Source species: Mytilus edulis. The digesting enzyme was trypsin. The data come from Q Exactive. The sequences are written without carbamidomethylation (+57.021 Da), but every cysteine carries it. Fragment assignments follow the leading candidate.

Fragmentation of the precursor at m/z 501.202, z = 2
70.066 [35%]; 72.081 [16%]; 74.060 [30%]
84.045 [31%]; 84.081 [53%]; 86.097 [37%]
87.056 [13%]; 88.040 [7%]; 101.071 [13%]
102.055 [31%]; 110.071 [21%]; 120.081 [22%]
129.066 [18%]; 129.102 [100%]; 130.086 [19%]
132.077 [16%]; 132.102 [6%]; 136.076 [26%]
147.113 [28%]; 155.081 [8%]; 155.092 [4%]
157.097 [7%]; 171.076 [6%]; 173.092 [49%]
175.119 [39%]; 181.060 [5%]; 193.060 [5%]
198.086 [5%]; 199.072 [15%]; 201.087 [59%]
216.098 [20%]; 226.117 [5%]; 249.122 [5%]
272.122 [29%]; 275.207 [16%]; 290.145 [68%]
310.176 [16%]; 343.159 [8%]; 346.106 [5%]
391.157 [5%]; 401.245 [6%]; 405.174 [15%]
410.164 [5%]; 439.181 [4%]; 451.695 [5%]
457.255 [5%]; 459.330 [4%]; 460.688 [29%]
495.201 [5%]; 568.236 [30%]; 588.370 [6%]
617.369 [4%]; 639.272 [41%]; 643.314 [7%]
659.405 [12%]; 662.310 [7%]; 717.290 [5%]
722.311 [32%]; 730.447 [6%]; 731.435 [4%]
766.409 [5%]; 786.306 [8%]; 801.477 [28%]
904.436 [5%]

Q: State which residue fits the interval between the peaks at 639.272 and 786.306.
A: The difference is 147.034, which corresponds to methionine (M) with oxidation, residue mass 147.035.

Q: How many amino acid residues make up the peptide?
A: It contains 8 residues.

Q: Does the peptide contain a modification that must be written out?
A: Yes, it has oxidation on M3.

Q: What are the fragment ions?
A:
175.119	y(1) +R
290.145	y(2) +D
405.174	y(3) +D
568.236	y(4) +Y
639.272	y(5) +A
786.306	y(6) +M(ox)
216.098	b(2) +TN
722.311	y(6)-CH4SO
198.086	b(2)-H2O
199.072	b(2)-NH3
346.106	b(3)-NH3
74.060	a(1)
87.056	immonium N
88.040	immonium D
136.076	immonium Y

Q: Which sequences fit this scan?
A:
1) TNM(ox)AYDDR | secure
Probably co-isolated: AEAAAEALKK [z=2] - y(1) 147.113, b(2) 201.087, b(3) 272.122, y(2) 275.207, b(4) 343.159, y(4) 459.330, y(5) 588.370, y(6) 659.405, y(7) 730.447, y(8) 801.477